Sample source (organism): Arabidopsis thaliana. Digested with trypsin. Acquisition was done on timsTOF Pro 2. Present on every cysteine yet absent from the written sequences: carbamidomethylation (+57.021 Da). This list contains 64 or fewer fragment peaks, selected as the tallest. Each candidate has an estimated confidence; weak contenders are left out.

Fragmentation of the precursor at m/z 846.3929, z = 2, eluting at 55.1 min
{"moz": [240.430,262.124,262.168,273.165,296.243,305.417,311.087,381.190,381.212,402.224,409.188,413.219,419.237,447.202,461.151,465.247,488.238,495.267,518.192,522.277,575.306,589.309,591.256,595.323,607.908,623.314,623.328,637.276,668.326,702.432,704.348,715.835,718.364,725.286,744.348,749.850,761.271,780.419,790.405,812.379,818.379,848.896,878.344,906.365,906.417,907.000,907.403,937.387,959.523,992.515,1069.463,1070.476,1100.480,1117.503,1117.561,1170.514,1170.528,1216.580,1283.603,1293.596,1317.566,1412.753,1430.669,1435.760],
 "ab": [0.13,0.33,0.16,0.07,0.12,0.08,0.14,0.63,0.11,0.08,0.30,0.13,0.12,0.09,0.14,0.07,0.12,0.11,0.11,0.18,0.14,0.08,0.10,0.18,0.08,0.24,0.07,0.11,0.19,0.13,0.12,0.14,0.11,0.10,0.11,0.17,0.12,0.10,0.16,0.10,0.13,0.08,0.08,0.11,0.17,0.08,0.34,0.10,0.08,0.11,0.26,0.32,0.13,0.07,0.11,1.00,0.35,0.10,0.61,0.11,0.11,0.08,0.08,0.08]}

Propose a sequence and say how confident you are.
GFGFITYDSEEAVEK
Reliability: very high, 99%

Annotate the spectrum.
y5: 575.306
y6: 704.348
y8: 906.417
y9: 1069.463
y10: 1170.514
y11: 1283.603
y12: 1430.669
y12^2: 715.835
y13^2: 744.348
b4: 409.188
b5: 522.277
b6: 623.314
b10: 1117.503
b12: 1317.566
a4: 381.190
a6: 595.323
internal DSEE: 461.151
internal FGFI: 465.247

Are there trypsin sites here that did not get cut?
None.

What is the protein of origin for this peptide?
RRM domain-containing protein (C24_LOCUS11950, A0A5S9XA36), residues 150 to 164 (not unique: other genes encoding it, 2).

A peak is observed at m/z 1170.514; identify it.
At m/z 1170.514: y10, corresponding to the last 10 residues (TYDSEEAVEK), charge 1+.